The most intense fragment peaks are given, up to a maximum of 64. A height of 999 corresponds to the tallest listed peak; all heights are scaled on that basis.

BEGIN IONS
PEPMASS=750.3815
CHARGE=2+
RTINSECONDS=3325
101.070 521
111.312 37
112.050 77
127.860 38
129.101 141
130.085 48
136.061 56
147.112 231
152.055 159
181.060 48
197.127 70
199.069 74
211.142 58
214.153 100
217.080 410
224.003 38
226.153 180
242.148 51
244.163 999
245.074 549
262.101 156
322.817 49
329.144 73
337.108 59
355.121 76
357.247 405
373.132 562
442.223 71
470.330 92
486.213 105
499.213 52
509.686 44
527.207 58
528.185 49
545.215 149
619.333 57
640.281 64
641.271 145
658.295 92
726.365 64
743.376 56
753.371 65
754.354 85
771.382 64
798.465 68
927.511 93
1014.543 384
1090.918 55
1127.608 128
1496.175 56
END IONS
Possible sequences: {"DEQLSEDNVILPK": "99%"}
PTMs: none; Theoretical neutral mass: 1498.7515 Da; Mass error: -2.0 ppm; Explained intensity: 72%; Bond coverage: 9 of 12; From protein: Seminal plasma protein A3 (P04557); Protein's organism: Bos taurus; Observed mass: 1498.748 Da; Order not shown by the fragments: D1-E2, D7-V9
Peaks accounted for: imm. Q 101.070, y1-H2O 129.101, y1-NH3 130.085, y1 147.112, internal-LP 211.142, internal-QL-CO 214.153, a2 217.080, y2-H2O 226.153, internal-QL 242.148, y2 244.163, b2 245.074, internal-DNV 329.144, b3-H2O 355.121, y3 357.247, b3 373.132, internal-DNVI 442.223, y4 470.330, b4 486.213, y11-H2O++ 619.333, y7 798.465, y8 927.511, y9 1014.543

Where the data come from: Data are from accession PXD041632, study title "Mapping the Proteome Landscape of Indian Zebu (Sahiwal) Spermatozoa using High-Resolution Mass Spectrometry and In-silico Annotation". The sample derives from Bos taurus. Global proteome profiling of spermatozoa from the Indian zebu cattle breed Sahiwal, aiming at a comprehensive catalogue of sperm proteins with sub-organellar and Gene Ontology annotation. Peptides were fractionated by high pH reversed-phase chromatography and analysed in duplicate; there are no comparison groups. Sample details: strain: Sahiwal; material: spermatozoa. The peptides result from digestion with trypsin. Source instrument: maXis.